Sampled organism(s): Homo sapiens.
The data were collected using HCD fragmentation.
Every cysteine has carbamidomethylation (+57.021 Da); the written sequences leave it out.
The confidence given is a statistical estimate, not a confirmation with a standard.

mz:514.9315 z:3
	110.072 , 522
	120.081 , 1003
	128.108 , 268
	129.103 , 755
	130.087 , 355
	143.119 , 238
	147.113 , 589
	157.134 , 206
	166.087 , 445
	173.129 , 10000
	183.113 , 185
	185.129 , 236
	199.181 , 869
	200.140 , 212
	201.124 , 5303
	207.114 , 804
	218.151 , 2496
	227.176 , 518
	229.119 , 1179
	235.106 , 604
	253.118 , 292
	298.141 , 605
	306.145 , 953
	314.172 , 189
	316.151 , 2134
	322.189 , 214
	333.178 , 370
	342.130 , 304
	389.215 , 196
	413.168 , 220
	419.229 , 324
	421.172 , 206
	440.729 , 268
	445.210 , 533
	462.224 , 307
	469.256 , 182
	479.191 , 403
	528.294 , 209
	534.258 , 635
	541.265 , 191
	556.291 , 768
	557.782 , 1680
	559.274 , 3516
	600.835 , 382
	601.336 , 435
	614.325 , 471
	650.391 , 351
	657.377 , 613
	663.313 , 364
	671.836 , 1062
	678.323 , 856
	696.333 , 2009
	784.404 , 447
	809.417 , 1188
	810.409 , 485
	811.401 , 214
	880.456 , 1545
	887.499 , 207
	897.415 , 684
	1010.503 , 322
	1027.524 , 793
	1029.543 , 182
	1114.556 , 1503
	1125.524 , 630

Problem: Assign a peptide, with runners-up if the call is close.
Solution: SLDISFAIHPEDAK
Probability correct: 0.99

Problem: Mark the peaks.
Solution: imm(H) 110.072 | imm(F) 120.081 | y(1)-H2O 129.103 | y(1)-NH3 130.087 | y(1) 147.113 | internal AI-CO 157.134 | a(2) 173.129 | b(2)-H2O 183.113 | internal AI 185.129 | y(2)-H2O 200.140 | b(2) 201.124 | internal SF-CO 207.114 | y(2) 218.151 | internal LD 229.119 | internal SF 235.106 | b(3)-H2O 298.141 | internal SFA 306.145 | b(3) 316.151 | internal AIH 322.189 | y(3) 333.178 | internal PED 342.130 | internal PEDA 413.168 | internal ISFA 419.229 | y(8)^2 440.729 | y(4) 462.224 | internal FAIH 469.256 | internal HPED 479.191 | y(5)-H2O 541.265 | y(10)^2 557.782 | y(5) 559.274 | y(11)^2 614.325 | y(12)^2 671.836 | y(6)-H2O 678.323 | y(6) 696.333 | y(7) 809.417 | y(8) 880.456 | y(9)-NH3 1010.503 | y(9) 1027.524 | y(10) 1114.556